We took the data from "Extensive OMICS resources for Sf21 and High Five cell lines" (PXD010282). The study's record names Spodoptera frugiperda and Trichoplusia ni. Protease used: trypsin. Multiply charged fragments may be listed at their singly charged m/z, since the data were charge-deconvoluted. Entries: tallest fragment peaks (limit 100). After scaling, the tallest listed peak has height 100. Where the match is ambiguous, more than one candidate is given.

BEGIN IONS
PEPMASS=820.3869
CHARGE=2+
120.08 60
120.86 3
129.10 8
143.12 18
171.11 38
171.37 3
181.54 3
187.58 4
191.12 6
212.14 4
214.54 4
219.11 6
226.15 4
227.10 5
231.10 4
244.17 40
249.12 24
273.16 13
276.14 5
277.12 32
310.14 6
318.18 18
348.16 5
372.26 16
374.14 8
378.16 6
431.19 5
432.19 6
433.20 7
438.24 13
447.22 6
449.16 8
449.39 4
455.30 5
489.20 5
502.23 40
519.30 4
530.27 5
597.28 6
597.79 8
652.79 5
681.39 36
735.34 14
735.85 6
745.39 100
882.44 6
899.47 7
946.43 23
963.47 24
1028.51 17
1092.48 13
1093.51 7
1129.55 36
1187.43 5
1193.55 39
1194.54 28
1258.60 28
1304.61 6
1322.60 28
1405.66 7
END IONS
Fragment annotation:
| m/z | ion |
|---|---|
| 244.17 | y2 |
| 372.26 | y3 |
| 519.30 | y4 |
| 745.39 | y6 |
| 963.47 | y7 |
| 1193.55 | y9 |
| 597.28 | y9²⁺ |
| 1322.60 | y10 |
| 735.34 | y11²⁺ |
| 171.11 | b2 |
| 318.18 | b3 |
| 447.22 | b4 |
| 129.10 | y1-H2O |
| 226.15 | y2-H2O |
| 455.30 | y4-CH4SO |
| 681.39 | y6-CH4SO |
| 899.47 | y7-CH4SO |
| 946.43 | y7-NH3 |
| 1028.51 | y8-CH4SO |
| 1129.55 | y9-CH4SO |
| 1258.60 | y10-CH4SO |
| 1405.66 | y11-CH4SO |
| 530.27 | b5-H2O |
| 143.12 | a2 |
| 191.12 | internal AF-CO |
| 219.11 | internal AF |
| 231.10 | internal ET |
| 249.12 | internal FE-CO |
| 276.14 | internal M(ox)K |
| 277.12 | internal FE |
| 348.16 | internal AFE |
| 374.14 | internal PEM(ox) |
| 378.16 | internal FET |
| 502.23 | internal PEM(ox)K |
| 120.08 | immonium F |
Best hit: VAFETEW(diox)PEM(ox)KPK, probability 90%
Mods: dioxidation on W7 and oxidation on M10 | Monoisotopic mass: 1638.7600 Da | Precursor error: -0.4 ppm | Intensity explained: 80% | Bond coverage: 8 of 12 | Protein: glutathione transferase (LOC113497263, A0A7E5VWQ0) | Neutral mass: 1638.759 Da | Order not shown by the fragments: V1-A2, T5-E6, P8-E9, P12-K13